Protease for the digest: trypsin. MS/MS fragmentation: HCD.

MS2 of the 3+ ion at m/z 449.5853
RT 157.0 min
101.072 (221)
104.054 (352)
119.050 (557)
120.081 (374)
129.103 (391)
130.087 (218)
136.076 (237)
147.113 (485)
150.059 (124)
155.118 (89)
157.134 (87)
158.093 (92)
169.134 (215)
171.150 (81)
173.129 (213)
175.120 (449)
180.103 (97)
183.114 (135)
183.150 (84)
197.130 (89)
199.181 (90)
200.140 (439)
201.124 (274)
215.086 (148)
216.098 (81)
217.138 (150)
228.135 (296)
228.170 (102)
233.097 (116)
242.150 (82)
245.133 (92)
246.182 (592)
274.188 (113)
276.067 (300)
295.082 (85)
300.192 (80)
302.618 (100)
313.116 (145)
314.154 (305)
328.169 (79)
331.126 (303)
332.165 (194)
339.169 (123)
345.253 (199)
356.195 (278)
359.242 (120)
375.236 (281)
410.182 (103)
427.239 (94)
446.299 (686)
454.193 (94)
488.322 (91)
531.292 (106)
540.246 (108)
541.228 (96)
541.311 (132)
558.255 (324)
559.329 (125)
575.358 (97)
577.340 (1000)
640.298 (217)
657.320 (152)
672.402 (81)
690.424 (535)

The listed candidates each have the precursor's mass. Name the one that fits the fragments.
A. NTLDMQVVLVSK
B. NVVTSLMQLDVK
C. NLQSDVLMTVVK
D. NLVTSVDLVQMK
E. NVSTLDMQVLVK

Candidate C: NLQSDVLMTVVK. Compare the matched b and y ions: 3 for A, 2 for B, 11 for C, 2 for D and 2 for E.

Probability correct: 99%
Assigned peaks:
- 147.113: y1
- 246.182: y2
- 345.253: y3
- 173.129: y3 2+
- 446.299: y4
- 577.340: y5
- 690.424: y6
- 228.135: b2
- 356.195: b3
- 558.255: b5
- 657.320: b6
- 129.103: y1-H2O
- 130.087: y1-NH3
- 228.170: y2-H2O
- 559.329: y5-H2O
- 339.169: b3-NH3
- 540.246: b5-H2O
- 541.228: b5-NH3
- 640.298: b6-NH3
- 200.140: a2
- 183.114: internal-TV-H2O
- 201.124: internal-TV
- 215.086: internal-MT-H2O
- 216.098: internal-QS
- 217.138: internal-LM-CO
- 233.097: internal-MT
- 242.150: internal-LQ
- 245.133: internal-LM
- 300.192: internal-TVV
- 313.116: internal-QSD-H2O
- 314.154: internal-MTV-H2O
- 331.126: internal-QSD
- 332.165: internal-MTV
- 101.072: imm. Q
- 104.054: imm. M